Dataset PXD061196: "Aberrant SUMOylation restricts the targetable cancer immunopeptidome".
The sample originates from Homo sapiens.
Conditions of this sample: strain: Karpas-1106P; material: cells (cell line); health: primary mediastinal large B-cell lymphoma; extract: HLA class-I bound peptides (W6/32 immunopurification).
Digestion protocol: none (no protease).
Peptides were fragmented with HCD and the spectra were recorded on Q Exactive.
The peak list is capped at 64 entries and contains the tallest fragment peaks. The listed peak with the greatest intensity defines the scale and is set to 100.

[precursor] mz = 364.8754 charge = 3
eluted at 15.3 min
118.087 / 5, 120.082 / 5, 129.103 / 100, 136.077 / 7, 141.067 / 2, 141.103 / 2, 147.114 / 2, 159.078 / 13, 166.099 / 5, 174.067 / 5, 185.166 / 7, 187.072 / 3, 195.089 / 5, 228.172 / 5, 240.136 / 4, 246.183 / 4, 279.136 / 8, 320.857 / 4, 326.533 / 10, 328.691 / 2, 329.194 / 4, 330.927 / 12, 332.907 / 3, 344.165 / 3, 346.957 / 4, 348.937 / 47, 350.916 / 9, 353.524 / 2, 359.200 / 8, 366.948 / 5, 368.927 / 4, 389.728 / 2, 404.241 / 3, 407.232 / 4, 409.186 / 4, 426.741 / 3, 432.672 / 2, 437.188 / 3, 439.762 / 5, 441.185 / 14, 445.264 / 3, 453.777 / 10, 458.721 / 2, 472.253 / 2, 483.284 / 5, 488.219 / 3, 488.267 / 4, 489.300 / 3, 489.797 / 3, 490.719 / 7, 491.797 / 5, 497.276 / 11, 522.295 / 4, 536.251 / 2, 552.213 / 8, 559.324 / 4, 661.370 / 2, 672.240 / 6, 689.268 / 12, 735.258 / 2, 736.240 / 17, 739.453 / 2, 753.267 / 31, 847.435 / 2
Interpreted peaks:
m/z 118.09: y1
m/z 246.18: y2
m/z 522.30: y4
m/z 389.73: y6++
m/z 453.78: y7++
m/z 489.30: y8++
m/z 326.53: y8+++
m/z 187.07: b2
m/z 847.44: b7
m/z 488.27: b8++
m/z 228.17: y2-H2O
m/z 445.26: y7-NH3++
m/z 159.08: a2
m/z 359.20: p-NH3+++
m/z 120.08: imm. F
m/z 489.80: y8++ M+1
Possible peptides:
1. DAKKQFEKV (90%)
Chemical formula: C49H81N13O15
Precursor mass error: +6.3 ppm
Share of listed intensity explained: 17%
Bond coverage: 6 of 8
Source protein: Arf-GAP with coiled-coil, ANK repeat and PH domain-containing protein 2 (ACAP2, Q15057)
Location: 122-130
Species: Homo sapiens
Measured neutral mass: 1091.604 Da
Residues the ladder does not order: K4-Q5, F6-E7